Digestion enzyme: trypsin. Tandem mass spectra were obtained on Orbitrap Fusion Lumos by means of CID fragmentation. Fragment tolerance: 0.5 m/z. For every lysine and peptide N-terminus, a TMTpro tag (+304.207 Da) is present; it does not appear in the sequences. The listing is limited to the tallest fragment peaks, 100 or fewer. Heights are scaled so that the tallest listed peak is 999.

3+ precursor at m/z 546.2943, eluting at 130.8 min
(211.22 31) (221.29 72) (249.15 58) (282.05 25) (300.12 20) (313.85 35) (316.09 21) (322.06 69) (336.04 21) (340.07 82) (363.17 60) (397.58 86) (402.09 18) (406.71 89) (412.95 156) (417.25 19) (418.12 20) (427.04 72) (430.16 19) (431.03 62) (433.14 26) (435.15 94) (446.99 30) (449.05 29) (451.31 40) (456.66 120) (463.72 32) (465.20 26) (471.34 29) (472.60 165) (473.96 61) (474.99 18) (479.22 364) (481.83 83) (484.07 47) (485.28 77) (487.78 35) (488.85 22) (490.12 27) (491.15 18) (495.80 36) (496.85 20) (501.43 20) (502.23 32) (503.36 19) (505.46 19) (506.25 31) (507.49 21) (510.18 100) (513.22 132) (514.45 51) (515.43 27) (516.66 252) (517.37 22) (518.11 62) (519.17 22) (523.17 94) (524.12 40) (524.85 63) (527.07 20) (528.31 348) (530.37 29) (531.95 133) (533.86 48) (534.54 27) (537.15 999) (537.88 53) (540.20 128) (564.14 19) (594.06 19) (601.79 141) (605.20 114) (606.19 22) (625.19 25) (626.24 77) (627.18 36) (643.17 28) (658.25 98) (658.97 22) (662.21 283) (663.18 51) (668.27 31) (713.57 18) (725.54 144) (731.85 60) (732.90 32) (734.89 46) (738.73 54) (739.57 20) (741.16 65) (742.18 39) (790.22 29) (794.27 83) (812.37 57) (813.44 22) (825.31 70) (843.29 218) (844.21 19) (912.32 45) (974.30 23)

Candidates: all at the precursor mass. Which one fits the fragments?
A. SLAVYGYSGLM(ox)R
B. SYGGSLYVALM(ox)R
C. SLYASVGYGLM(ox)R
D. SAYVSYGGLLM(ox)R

D
Matches among the b and y ions: 5 for A, 5 for B, 7 for C and 13 for D.

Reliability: 99%
Explained peaks: 322.06 -> y2; 406.71 -> b5 2+; 412.95 -> y7 2+; 435.15 -> y3; 456.66 -> y8 2+; 479.22 -> b6-H2O 2+; 516.66 -> b7 2+; 540.20 -> precursor-H2O 3+; 601.79 -> b9 2+; 605.20 -> y5; 606.19 -> y5 isotope; 626.24 -> b3; 627.18 -> b3 isotope; 658.25 -> b10 2+; 662.21 -> y6; 663.18 -> y6 isotope; 725.54 -> b4; 794.27 -> b5-H2O; 812.37 -> b5; 813.44 -> b5 isotope; 825.31 -> y7; 912.32 -> y8